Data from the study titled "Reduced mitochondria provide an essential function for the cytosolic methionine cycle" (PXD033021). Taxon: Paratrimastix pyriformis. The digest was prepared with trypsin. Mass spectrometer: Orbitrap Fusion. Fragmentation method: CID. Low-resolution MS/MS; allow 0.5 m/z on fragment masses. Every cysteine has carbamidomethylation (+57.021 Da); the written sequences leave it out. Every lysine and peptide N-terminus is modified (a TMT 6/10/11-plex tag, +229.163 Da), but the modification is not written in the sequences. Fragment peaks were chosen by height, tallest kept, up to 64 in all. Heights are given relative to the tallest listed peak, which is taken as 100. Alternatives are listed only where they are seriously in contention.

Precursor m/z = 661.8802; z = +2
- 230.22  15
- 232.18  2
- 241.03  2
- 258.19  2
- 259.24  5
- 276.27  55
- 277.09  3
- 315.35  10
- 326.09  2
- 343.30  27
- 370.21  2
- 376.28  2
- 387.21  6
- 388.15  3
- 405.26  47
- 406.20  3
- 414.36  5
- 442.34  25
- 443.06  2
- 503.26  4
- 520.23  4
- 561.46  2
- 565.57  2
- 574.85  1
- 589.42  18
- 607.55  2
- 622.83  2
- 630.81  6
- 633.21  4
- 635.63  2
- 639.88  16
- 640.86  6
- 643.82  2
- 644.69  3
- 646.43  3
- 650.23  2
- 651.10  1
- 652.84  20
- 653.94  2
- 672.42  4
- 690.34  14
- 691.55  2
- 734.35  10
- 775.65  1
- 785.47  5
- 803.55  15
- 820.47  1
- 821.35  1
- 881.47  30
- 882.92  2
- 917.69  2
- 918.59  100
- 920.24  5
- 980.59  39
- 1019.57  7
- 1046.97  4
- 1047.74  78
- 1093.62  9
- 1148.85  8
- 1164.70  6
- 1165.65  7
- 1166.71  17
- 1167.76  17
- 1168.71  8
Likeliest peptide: LVFTLDETR - 99%
Mods: only the fixed ones; Formula: C57[13C]4H100N13[15N]O18; Mass error: +1.1 ppm; Matched intensity: 75%; Bonds covered: 7 of 8; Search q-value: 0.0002; Protein match: valine--tRNA ligase (PAPYR_5117, A0ABQ8UM49); Position in protein: 164-172; Organism: Paratrimastix pyriformis; Measured neutral mass: 1321.746 Da; Order not fixed by the main ion series: T8-R9
Labelled peaks:
- 230.22  15 = unassigned
- 232.18  2 = unassigned
- 241.03  2 = unassigned
- 258.19  2 = unassigned
- 259.24  5 = y2-NH3
- 276.27  55 = y2
- 277.09  3 = unassigned
- 315.35  10 = a1
- 326.09  2 = unassigned
- 343.30  27 = b1
- 370.21  2 = unassigned
- 376.28  2 = unassigned
- 387.21  6 = y3-H2O
- 388.15  3 = unassigned
- 405.26  47 = y3
- 406.20  3 = y3 isotope
- 414.36  5 = a2
- 442.34  25 = b2
- 443.06  2 = unassigned
- 503.26  4 = y4-NH3
- 520.23  4 = y4
- 561.46  2 = a3
- 565.57  2 = unassigned
- 574.85  1 = unassigned
- 589.42  18 = b3
- 607.55  2 = unassigned
- 622.83  2 = unassigned
- 630.81  6 = unassigned
- 633.21  4 = y5
- 635.63  2 = unassigned
- 639.88  16 = unassigned
- 640.86  6 = unassigned
- 643.82  2 = unassigned
- 644.69  3 = unassigned
- 646.43  3 = unassigned
- 650.23  2 = unassigned
- 651.10  1 = unassigned
- 652.84  20 = p-H2O++
- 653.94  2 = unassigned
- 672.42  4 = b4-H2O
- 690.34  14 = b4
- 691.55  2 = unassigned
- 734.35  10 = y6
- 775.65  1 = unassigned
- 785.47  5 = b5-H2O
- 803.55  15 = b5
- 820.47  1 = unassigned
- 821.35  1 = unassigned
- 881.47  30 = y7
- 882.92  2 = unassigned
- 917.69  2 = unassigned
- 918.59  100 = b6
- 920.24  5 = unassigned
- 980.59  39 = y8
- 1019.57  7 = a7
- 1046.97  4 = unassigned
- 1047.74  78 = b7
- 1093.62  9 = unassigned
- 1148.85  8 = unassigned
- 1164.70  6 = unassigned
- 1165.65  7 = unassigned
- 1166.71  17 = unassigned
- 1167.76  17 = unassigned
- 1168.71  8 = unassigned